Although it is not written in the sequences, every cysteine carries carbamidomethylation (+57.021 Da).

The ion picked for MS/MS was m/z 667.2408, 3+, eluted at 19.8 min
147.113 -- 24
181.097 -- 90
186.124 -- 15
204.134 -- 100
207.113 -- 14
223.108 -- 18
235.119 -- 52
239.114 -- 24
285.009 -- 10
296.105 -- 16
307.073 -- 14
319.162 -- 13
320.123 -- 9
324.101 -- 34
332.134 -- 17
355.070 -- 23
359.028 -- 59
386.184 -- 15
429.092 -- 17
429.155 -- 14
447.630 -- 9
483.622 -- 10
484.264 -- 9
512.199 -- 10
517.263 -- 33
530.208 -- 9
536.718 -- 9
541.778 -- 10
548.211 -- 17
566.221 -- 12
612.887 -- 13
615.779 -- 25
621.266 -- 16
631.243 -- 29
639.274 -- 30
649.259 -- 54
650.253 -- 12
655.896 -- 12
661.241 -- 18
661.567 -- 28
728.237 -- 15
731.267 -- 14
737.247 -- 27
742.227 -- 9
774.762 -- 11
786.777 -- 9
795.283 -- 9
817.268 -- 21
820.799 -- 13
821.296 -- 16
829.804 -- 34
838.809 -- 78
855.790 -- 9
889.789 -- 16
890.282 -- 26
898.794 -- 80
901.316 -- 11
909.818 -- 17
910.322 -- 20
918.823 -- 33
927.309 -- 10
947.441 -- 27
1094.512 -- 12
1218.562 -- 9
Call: YCSQCNDSGSQSAPTDGK, carrying a calcium ion in place of two protons (+37.947 Da) at an undetermined site
Est. probability: 90%
Source protein: VSP (GL50803_0041472, A8BBQ0) | Observed mass: 1998.701 Da
Labelled peaks:
147.113,y1
186.124,y2-H2O
204.134,y2
296.105,a2
319.162,y3
324.101,b2
517.263,y5
612.887,y17³⁺
661.241,precursor-H2O³⁺
661.567,precursor-NH3³⁺
731.267,y14²⁺
786.777,y15-NH3²⁺
829.804,y16-H2O²⁺
838.809,y16²⁺
909.818,y17-H2O²⁺
910.322,y17-H2O²⁺+i
918.823,y17²⁺
947.441,y10

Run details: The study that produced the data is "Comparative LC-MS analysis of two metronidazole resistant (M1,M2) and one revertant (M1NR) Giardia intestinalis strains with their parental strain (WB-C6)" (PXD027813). Sample origin: Giardia lamblia ATCC 50803. Conditions of this sample: material: trophozoite cells; medium: TYI-S-33; strain: WB-C6; genotype: parental, metronidazole sensitive. Peptides were produced with trypsin as the protease. The spectra come from Q Exactive Plus, and fragmentation was by HCD.